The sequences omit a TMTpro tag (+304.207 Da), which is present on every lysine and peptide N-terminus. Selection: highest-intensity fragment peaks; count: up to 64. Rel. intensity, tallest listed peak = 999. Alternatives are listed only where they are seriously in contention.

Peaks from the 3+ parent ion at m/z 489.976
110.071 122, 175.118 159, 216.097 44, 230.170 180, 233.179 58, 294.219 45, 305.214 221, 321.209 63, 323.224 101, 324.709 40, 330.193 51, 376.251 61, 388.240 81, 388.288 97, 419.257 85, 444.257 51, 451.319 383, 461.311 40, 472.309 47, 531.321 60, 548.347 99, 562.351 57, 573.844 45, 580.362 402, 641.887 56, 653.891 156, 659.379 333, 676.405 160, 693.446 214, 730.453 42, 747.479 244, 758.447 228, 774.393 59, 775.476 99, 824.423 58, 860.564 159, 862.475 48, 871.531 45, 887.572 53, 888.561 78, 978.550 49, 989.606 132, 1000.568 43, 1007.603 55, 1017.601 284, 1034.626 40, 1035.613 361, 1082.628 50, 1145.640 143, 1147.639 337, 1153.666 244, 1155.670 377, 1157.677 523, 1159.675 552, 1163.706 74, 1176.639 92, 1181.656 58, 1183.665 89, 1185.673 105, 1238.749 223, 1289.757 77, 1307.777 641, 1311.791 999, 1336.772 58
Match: RSQVIEK (prob. 0.99)
Modified residues: only the fixed ones; Calculated monoisotopic mass: 1466.9066 Da; Cleavages seen: 6 of 6; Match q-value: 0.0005; Neutral mass: 1466.906 Da; Residues whose order the peaks leave open: none
What each peak is: 305.214 -> intact tag | 330.193 -> b3-NH3 2+ | 388.240 -> b4 2+ | 451.319 -> y1 | 461.311 -> b1 | 531.321 -> b2-NH3 | 548.347 -> b2 | 562.351 -> y2-H2O | 580.362 -> y2 | 659.379 -> b3-NH3 | 676.405 -> b3 | 693.446 -> y3 | 747.479 -> a4 | 758.447 -> b4-NH3 | 775.476 -> b4 | 860.564 -> a5 | 871.531 -> b5-NH3 | 888.561 -> b5 | 989.606 -> a6 | 1000.568 -> b6-NH3 | 1007.603 -> y6 | 1017.601 -> b6

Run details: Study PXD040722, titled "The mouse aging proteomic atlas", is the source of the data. The sample was prepared from Mus musculus. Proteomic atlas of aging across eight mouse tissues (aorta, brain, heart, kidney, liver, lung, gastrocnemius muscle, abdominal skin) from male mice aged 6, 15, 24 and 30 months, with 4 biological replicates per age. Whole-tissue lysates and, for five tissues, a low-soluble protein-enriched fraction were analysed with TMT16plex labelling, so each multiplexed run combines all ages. The sample: strain: C57BL/6J; genotype: wild type; mixed in run: ages 6, 15, 24 and 30 months. Digestion: trypsin. The mass spectrometer was Orbitrap Fusion Lumos.